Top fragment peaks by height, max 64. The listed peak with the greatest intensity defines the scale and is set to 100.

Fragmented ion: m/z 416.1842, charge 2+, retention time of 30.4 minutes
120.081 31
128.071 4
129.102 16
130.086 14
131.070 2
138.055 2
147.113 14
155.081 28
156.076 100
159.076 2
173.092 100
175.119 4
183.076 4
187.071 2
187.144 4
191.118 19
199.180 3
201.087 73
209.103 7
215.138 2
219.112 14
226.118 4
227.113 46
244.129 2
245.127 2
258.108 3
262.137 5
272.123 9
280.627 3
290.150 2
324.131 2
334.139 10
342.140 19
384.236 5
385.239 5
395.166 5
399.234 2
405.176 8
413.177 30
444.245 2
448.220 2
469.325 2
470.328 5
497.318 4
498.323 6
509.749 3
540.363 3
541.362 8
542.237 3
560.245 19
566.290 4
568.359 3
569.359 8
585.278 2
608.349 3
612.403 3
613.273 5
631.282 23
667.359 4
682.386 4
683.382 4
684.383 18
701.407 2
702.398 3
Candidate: AEAFADAH (0.99)
Modified residues: none; Formula: C36H50N10O13; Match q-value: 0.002; Neutral mass: 830.354 Da; Stretches of unproven order: A1-E2
Peak annotations:
mz,ion
156.076,y1+ +H
227.113,y2+ +A
342.140,y3+ +D
413.177,y4+ +A
560.245,y5+ +F
280.627,y5++
631.282,y6+ +A
201.087,b2+ +AE
272.123,b3+ +A
209.103,y2-H2O+
324.131,y3-H2O+
395.166,y4-H2O+
542.237,y5-H2O+
613.273,y6-H2O+
183.076,b2-H2O+
173.092,a2+
244.129,a3+
159.076,internal AD-CO
187.071,internal AD
191.118,internal AF-CO
219.112,internal AF
258.108,internal ADA
290.150,internal AFA
334.139,internal FAD
405.176,internal AFAD
120.081,imm(F)

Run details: The analysed material came from Marchantia polymorpha. Proteins were subjected to digestion with trypsin. The peptide ions were fragmented by HCD; the mass spectrometer was Orbitrap Exploris 480.